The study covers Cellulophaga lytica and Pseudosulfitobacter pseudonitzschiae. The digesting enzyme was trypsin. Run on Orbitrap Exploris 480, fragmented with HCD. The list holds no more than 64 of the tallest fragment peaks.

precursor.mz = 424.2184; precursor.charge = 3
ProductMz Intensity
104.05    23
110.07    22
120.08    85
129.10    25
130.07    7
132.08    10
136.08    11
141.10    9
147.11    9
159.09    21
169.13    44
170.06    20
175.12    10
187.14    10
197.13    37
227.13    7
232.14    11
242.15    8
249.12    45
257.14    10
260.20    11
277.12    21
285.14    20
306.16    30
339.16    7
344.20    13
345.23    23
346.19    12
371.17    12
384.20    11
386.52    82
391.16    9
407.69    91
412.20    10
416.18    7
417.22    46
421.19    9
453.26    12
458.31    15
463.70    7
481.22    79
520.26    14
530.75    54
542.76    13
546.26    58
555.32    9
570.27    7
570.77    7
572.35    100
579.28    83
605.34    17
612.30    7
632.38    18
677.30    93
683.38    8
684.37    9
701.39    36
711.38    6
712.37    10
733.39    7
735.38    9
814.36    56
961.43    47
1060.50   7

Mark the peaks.
y1: 175.12
y3: 346.19
y4: 417.22
y5: 546.26
y6: 677.30
y7: 814.36
y7++: 407.69
y8: 961.43
y8++: 481.22
y9: 1060.50
y9++: 530.75
y10++: 579.28
y10+++: 386.52
y10-H2O++: 570.27
y10-NH3++: 570.77
PV-CO internal: 169.13
PV internal: 197.13
FH-CO internal: 257.14
FH internal: 285.14
PVF internal: 344.20
VFH internal: 384.20
FHM internal: 416.18
imm(M): 104.05
imm(H): 110.07
imm(F): 120.08

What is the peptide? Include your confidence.
IPVFHMEAGNR, 0.99
Probable second peptide in the scan: FENLIGR/2 at m/z 424.74, with y2 232.14, b2 277.12, y3 345.23, b3 391.16, y4 458.31, y5 572.35, y6 701.39